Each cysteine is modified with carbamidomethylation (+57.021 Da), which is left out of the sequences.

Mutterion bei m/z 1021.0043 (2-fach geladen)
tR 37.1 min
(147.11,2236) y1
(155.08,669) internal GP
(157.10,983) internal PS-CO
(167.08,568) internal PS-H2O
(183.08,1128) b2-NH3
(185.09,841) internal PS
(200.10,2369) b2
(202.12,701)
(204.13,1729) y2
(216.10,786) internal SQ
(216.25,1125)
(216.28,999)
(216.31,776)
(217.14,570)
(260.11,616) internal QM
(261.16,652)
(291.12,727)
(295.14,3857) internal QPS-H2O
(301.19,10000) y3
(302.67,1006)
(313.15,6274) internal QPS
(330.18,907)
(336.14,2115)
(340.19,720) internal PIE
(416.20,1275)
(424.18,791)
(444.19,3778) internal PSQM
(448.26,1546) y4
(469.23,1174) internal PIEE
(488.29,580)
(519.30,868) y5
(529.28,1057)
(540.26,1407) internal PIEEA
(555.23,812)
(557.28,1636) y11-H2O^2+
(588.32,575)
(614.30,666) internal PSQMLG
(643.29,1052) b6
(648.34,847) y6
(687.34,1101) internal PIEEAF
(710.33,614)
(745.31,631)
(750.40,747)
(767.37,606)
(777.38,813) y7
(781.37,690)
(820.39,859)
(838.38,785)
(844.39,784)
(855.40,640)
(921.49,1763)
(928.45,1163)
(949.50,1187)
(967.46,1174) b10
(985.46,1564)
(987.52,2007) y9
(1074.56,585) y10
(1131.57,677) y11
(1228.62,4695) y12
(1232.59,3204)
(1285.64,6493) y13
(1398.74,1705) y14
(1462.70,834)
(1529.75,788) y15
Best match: AQPSQMLGPGSPIEEAFPGK - 99%
Modified residues: none
Share of listed intensity explained: 68%
Bond coverage: 15 of 19
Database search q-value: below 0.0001
Protein: N acetylgalactosamine kinase (A0A068YA71)
Species: Echinococcus multilocularis
Neutral mass: 2039.994 Da

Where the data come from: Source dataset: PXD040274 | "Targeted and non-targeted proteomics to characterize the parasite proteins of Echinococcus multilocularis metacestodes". Sample origin: Echinococcus multilocularis. The study characterises the proteome of in vitro grown Echinococcus multilocularis metacestodes, comparing vesicle tissue, vesicle fluid and conditioned culture medium, plus vesicle fluid from infected mice, and uses targeted proteomics to follow uptake of HA-tagged antigen B subunits. Conditions of this sample: material: metacestode vesicle tissue; method: nanoLC C18, Q Exactive, data-dependent label-free. The peptides result from digestion with trypsin. The spectra were recorded with HCD fragmentation.